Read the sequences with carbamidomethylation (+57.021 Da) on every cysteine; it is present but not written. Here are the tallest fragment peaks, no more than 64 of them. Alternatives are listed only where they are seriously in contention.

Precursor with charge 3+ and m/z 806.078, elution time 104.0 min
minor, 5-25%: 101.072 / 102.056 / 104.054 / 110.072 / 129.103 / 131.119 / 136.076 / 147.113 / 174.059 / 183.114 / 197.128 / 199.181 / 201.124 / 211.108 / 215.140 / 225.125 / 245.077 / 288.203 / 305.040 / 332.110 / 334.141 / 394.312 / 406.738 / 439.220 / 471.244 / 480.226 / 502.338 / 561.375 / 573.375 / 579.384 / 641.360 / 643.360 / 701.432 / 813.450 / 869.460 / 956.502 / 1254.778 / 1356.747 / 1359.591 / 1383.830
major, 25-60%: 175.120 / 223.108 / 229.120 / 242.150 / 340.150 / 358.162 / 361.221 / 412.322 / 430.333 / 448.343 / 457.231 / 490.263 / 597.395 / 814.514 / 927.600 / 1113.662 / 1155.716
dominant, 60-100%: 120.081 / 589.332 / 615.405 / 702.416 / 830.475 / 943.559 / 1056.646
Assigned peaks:
  175.120 y1 +R
  361.221 y3 +SV
  490.263 y4 +E
  589.332 y5 +V
  702.416 y6 +L
  830.475 y7 +Q
  943.559 y8 +L
  1056.646 y9 +I
  1113.662 y10 +G
  1356.747 y13 +GDA
  358.162 b3 +ELD
  471.244 b4 +L
  1359.591 b13
  813.450 y7-NH3
  406.738 y7-H2O²⁺
  641.360 y12-H2O²⁺
  225.125 b2-H2O
  340.150 b3-H2O
  102.056 a1
  215.140 a2
  183.114 internal LS-H2O
  201.124 internal LS
  242.150 internal LQ
  101.072 immonium Q
Leading candidate: ELDLSNNCLGDAGILQLVESVR picked at isotope +1
Assignment confidence: good, 90%
Modifications: only the fixed ones; Formula: C101H171N29O37S; Monoisotopic mass: 2414.2111 Da; Backbone bonds with an ion: 12 of 21; Protein match: Ribonuclease inhibitor (RNH1, P13489); Residues: 402-423; Measured neutral mass: 2415.212 Da (M+1 peak); Residues whose order the peaks leave open: E1-D3, S5-L9, G10-A12, S20-V21
Probably mixed in: EVEVVEIIQATIIR, charge 2, m/z 806.47; its peaks: b2 229.120, y2 288.203, b4 457.231, y4 502.338, y5 573.375, y6 701.432, y7 814.514, y8 927.600, y10 1155.716, y11 1254.778, y12 1383.830

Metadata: The specimen is from Homo sapiens. Experimental condition: material: kidney tissue; method: LC-MS/MS, Q Exactive HF. Digestion enzyme: trypsin. Fragment ions were generated by HCD.